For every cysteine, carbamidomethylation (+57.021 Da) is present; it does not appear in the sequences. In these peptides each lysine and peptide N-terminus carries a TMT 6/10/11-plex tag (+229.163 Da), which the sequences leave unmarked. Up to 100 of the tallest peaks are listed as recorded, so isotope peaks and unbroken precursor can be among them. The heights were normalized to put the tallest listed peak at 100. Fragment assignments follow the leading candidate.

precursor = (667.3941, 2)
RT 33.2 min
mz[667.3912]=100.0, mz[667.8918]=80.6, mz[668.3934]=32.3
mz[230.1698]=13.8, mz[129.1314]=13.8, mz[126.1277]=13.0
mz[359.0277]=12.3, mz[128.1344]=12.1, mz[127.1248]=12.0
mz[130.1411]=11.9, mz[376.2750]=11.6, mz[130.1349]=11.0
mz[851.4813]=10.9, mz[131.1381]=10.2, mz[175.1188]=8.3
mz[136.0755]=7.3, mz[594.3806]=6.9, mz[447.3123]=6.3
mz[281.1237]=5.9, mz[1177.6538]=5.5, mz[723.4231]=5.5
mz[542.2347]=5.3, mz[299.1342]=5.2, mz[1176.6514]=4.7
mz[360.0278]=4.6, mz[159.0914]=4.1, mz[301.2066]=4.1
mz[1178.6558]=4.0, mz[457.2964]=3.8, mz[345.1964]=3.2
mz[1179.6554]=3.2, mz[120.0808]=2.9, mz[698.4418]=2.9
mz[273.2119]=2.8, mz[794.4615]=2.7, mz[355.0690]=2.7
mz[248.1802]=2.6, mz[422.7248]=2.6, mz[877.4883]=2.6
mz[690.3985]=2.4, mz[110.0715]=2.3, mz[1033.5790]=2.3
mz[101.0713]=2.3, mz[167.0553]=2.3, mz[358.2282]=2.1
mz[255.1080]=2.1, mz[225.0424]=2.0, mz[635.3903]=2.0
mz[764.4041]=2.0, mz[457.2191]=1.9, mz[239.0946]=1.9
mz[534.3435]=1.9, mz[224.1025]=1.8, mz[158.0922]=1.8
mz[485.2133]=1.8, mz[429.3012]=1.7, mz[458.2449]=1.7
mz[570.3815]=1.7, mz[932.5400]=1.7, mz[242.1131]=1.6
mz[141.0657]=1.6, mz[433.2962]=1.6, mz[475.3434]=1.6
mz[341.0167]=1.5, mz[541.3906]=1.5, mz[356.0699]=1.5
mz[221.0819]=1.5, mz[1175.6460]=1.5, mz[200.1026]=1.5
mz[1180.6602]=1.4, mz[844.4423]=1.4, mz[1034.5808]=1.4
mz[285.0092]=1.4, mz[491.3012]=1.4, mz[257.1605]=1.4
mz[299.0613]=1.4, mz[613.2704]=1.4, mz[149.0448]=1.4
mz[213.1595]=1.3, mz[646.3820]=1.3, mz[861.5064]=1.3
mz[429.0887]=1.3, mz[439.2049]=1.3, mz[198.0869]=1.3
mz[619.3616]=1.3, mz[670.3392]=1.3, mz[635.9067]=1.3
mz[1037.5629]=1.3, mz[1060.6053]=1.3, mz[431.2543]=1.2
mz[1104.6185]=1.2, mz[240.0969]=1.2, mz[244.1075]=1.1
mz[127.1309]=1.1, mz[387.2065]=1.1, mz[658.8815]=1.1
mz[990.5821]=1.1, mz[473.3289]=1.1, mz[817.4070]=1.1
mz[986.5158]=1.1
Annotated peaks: 175.12 (y1), 764.40 (y7), 877.49 (y8), 1033.58 (y10), 301.21 (b1), 358.23 (b2), 457.30 (b3), 570.38 (b4), 698.44 (b6), 861.51 (b7), 932.54 (b8), 1060.61 (b9), 158.09 (y1-NH3), 257.16 (y2-NH3), 273.21 (a1), 429.30 (a3), 658.88 (parent-NH3++), 667.39 (parent++), 101.07 (imm(Q)), 136.08 (imm(Y)), 230.17 (tag ion), 126.13 (reporter ion), 127.12 (reporter ion), 127.13 (reporter ion), 128.13 (reporter ion), 129.13 (reporter ion), 130.13 (reporter ion), 130.14 (reporter ion), 131.14 (reporter ion), 667.89 (parent++ M+1), 668.39 (parent++ M+2), 1034.58 (y10 M+1)
Match: AGVLGAYAQVR
Match confidence: almost certain
Alternatives: n/a
PTMs: only the fixed ones
Chemical formula: C57[13C]4H101N16[15N]O16
Calculated mass: 1332.7717 Da
Mass error: +1.5 ppm
Bonds covered: 9 of 10
Order taken from the database: G5-A6

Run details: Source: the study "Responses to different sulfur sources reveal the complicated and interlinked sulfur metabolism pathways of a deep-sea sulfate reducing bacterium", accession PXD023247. Species: Oceanidesulfovibrio marinus. Sample details: run type: fraction series; strain: CS1; material: cells. Digestion: trypsin. Instrument and fragmentation method: Q Exactive Plus, HCD.